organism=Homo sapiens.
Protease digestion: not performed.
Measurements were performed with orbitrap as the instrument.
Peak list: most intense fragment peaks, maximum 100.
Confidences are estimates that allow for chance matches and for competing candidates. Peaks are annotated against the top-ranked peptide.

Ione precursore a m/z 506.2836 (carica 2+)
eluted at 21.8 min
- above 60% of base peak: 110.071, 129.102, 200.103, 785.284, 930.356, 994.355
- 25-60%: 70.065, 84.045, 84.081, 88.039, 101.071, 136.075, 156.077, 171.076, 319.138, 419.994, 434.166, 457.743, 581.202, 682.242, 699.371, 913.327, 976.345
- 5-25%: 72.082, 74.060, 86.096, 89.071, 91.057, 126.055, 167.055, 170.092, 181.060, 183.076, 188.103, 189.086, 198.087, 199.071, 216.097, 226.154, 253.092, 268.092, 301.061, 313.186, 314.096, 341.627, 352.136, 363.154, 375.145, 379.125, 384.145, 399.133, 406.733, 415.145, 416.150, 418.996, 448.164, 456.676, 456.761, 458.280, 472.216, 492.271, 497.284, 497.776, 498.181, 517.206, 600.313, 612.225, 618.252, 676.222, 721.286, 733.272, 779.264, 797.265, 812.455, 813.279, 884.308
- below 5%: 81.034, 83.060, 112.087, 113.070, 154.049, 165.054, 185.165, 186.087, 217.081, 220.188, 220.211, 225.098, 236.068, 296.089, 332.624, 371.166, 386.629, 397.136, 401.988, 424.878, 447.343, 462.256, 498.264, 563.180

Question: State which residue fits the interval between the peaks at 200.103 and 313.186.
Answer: A gap of 113.083 fits leucine or isoleucine (L/I), residue mass 113.084.

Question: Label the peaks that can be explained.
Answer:
110.071 → immonium H
200.103 → b2
84.081 → immonium K-17
156.077 → y1
84.045 → immonium Q-17
699.371 → y6
101.071 → immonium Q
812.455 → y7
74.060 → immonium T
313.186 → b3
600.313 → y5
183.076 → b2-17
86.096 → immonium L/I
72.082 → immonium V
472.216 → y4
497.776 → precursor-17^2
497.284 → precursor-18^2
406.733 → y7^2
371.166 → y3
462.256 → y8-17^2

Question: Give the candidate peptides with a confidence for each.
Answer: AQIVKTSQH (confidence 99%)